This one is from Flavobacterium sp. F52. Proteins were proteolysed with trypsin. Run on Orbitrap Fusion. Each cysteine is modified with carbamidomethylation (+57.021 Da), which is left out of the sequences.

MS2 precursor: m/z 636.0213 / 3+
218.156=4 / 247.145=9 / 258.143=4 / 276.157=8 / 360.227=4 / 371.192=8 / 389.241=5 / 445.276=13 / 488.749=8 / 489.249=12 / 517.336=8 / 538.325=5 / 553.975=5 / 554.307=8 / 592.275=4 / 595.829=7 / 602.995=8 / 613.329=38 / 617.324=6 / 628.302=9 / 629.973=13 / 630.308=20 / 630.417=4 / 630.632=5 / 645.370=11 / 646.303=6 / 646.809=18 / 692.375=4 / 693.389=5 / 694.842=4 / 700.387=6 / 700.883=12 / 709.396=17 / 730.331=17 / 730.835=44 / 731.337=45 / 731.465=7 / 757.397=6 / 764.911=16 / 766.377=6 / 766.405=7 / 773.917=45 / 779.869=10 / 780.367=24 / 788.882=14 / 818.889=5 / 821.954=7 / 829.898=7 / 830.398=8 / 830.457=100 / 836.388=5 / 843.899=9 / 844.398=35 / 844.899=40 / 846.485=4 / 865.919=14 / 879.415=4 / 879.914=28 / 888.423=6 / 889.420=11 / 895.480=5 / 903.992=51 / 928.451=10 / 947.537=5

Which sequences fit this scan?
VFLEQVDKTDTIKIEK
Probability: 99%

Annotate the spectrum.
y14++ = 830.46, y15++ = 903.99, y13++ = 773.92, b11-NH3++ = 630.31, y12++ = 709.40, y13-H2O++ = 764.91, y12-NH3++ = 700.88, y11++ = 645.37, b2 = 247.15, y4 = 517.34, y15+++ = 603.00, int LEQ = 371.19, y2 = 276.16, y14+++ isotope = 554.31, y10++ = 595.83, y14-NH3++ = 821.95, y6 = 731.47, y12-H2O++ = 700.39, b5 = 617.32, y3 = 389.24, y14+++ = 553.98, y9++ = 538.33, y8 = 947.54, y15-NH3++ = 895.48, b3 = 360.23, y2-H2O = 258.14, y7 = 846.49, y5 = 630.42